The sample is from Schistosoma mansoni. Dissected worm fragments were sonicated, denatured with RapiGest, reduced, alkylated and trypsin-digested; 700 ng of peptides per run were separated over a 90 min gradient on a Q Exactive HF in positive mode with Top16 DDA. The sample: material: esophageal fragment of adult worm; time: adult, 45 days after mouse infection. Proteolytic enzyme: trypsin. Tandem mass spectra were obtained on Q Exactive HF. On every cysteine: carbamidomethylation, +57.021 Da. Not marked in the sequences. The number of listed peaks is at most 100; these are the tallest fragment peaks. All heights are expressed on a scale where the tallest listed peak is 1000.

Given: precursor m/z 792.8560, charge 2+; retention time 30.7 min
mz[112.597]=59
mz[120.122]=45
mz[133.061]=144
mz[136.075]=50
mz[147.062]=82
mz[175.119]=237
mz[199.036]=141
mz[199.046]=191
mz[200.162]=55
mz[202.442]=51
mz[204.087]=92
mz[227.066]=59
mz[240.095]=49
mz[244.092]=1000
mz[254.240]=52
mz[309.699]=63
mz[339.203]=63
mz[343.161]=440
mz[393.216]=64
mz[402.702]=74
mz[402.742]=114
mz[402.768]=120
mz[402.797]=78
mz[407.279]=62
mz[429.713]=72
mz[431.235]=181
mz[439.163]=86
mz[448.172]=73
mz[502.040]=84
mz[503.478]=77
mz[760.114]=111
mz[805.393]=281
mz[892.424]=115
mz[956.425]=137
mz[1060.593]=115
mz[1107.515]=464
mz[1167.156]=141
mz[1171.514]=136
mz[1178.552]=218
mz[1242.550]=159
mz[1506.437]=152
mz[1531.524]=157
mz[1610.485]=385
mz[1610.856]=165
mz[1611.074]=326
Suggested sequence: DQVASQSGM[Oxidation]SFGAQR (probable)
Theoretical neutral mass: 1583.6998 Da
Share of listed intensity explained: 50%
Bond coverage: 6 of 14
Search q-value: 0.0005
Measured neutral mass: 1583.697 Da
Residues whose order the peaks leave open: D1-Q2, S5-Q6, S7-F11, G12-Q14
Peak annotations:
y1	175.12
b2-NH3	227.07
b2	244.09
b3	343.16
y4	431.24
GM[Oxidation]SF internal	439.16
y8-CH4SO	805.39
y9-CH4SO	892.42
y9	956.43
y11-CH4SO	1107.52
y11	1171.51
y12-CH4SO	1178.55
y12	1242.55